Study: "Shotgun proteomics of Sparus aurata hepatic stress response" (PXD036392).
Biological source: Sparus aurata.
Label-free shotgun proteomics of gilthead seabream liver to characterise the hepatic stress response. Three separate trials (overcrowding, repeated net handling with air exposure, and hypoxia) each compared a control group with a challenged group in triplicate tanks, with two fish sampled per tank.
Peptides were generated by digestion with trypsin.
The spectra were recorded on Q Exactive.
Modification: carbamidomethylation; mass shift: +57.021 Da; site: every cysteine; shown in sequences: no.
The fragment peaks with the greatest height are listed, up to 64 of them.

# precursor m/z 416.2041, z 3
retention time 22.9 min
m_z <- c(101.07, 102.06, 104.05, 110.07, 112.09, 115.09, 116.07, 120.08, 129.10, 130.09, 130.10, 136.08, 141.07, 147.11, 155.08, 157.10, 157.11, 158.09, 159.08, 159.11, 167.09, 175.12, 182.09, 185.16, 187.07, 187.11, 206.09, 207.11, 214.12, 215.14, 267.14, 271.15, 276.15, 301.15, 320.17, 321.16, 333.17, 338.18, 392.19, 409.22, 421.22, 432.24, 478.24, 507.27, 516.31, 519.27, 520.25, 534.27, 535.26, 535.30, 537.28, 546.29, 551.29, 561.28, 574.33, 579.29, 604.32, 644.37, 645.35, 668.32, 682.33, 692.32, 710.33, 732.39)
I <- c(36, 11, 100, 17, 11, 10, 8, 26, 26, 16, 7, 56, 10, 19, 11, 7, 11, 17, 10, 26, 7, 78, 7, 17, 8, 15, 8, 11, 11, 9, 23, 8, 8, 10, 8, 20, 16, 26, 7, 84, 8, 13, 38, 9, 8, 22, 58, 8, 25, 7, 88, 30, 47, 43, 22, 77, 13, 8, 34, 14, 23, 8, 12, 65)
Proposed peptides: {"RYTGTMQAYR": 0.99}
Mods: none | Monoisotopic mass: 1245.5924 Da | Precursor error: -1.6 ppm | Matched intensity: 61% | Bond coverage: 8 of 9 | Protein: Dicarboxylate carrier UCP2 (UCP1, A0A671VW90) | Protein positions: 152-161 | Protein's organism: Sparus aurata | Neutral mass: 1245.590 Da | Residues the ladder does not order: R1-Y2
Fragment assignments:
101.07 imm(Q)
104.05 imm(M)
112.09 imm(R-NH3)
136.08 imm(Y)
141.07 int. TG-H2O
157.11 y1-H2O
158.09 y1-NH3
159.08 int. TG
175.12 y1
320.17 b2
321.16 y2-NH3
338.18 y2
392.19 y3-NH3
409.22 y3
421.22 b3
478.24 b4
519.27 y4-H2O
520.25 y4-NH3
537.28 y4
551.29 a5
561.28 b5-H2O
579.29 b5
668.32 y5
682.33 a6
692.32 b6-H2O
710.33 b6